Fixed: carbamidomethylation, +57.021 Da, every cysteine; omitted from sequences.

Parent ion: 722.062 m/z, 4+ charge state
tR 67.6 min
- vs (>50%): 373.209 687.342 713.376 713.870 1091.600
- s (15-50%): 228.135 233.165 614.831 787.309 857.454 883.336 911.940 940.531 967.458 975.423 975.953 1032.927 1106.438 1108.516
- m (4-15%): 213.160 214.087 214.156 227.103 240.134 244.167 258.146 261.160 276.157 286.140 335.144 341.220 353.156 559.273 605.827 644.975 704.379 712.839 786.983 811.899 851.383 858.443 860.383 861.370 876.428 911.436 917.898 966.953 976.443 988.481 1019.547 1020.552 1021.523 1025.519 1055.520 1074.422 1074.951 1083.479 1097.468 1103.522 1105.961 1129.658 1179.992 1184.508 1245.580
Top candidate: ADVQLFM[+15.9949]DDDSYSHHSGLEYADPEK (prob. 99%)
Modifications: oxidation on M7; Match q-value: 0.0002; Taxon: Homo sapiens; Neutral mass: 2884.219 Da
Annotation: 276.157 = y2 | 373.209 = y3 | 559.273 = y5 | 851.383 = y7 | 1108.516 = y10 | 1245.580 = y11 | 860.383 = y15^2 | 917.898 = y16^2 | 975.423 = y17^2 | 1032.927 = y18^2 | 1106.438 = y19^2 | 1179.992 = y20^2 | 786.983 = y20^3 | 286.140 = b3 | 353.156 = y6-17^2 | 258.146 = a3 | 341.220 = VQL internal

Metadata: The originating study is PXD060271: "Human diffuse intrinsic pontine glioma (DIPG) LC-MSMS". This one is from Homo sapiens. Conditions of this sample: material: cells; extract: anti-Flag immunoprecipitation. The peptides come from proteins digested with trypsin. Data were collected with HCD fragmentation on Q Exactive HF.